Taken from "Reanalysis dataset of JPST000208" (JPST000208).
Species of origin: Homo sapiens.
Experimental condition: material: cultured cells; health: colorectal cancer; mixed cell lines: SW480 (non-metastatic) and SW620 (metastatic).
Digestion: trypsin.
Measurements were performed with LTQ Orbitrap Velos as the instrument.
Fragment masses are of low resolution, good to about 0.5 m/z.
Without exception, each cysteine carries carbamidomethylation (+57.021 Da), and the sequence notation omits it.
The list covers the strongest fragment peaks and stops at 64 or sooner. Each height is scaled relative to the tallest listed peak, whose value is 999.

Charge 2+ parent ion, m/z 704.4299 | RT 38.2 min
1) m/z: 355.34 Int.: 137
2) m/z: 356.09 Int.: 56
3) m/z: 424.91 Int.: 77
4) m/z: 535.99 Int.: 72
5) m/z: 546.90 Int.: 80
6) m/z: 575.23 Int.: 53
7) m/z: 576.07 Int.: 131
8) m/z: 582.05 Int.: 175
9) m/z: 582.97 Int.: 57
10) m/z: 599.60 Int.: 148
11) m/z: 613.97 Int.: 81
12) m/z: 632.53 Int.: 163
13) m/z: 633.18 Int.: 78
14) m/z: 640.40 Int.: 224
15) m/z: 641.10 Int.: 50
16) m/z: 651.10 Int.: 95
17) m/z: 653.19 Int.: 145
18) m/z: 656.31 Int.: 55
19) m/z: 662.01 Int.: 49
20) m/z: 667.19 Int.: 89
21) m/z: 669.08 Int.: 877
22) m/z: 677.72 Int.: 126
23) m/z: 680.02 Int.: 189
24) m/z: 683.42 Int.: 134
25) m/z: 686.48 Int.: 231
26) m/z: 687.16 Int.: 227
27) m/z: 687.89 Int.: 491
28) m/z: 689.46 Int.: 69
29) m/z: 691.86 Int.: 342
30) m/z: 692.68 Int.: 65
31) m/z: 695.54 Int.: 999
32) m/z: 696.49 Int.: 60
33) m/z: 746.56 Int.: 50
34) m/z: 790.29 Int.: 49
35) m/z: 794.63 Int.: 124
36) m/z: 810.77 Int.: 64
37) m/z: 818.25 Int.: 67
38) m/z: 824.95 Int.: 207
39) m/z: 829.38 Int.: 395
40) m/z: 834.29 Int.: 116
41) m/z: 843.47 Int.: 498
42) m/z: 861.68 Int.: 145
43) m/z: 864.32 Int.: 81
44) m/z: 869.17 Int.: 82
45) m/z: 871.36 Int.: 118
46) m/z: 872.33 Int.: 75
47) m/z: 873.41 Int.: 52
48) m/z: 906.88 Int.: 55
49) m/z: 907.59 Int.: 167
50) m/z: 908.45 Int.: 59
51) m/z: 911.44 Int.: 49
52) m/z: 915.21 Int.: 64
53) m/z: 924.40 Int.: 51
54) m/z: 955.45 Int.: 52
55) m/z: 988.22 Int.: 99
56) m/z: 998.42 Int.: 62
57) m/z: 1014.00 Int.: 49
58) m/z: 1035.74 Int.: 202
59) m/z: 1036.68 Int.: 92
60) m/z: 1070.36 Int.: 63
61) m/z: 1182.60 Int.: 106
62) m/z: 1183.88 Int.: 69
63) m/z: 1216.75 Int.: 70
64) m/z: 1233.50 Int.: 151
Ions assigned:
* 794.63 = y7
* 907.59 = y8 +L
* 1035.74 = y9 +K
* 1182.60 = y10 +F
* 640.40 = y11²⁺ +P
* 871.36 = b8
* 689.46 = y6-H2O
* 355.34 = b3-H2O
* 683.42 = b6-H2O
* 1216.75 = b11-NH3
* 695.54 = prec-H2O²⁺
* 872.33 = b8 13C
* 908.45 = y8 13C
* 1036.68 = y9 13C
Putative peptide: KPFKLSGLSFKR
Match confidence: 99%
Close rivals: none found
Error: +3.9 ppm; Bond coverage: 6 of 11; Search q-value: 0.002; Protein match: MARCKS-related protein (MARCKSL1, P49006); Organism: Homo sapiens; Order taken from the database: S6-L8, S9-R12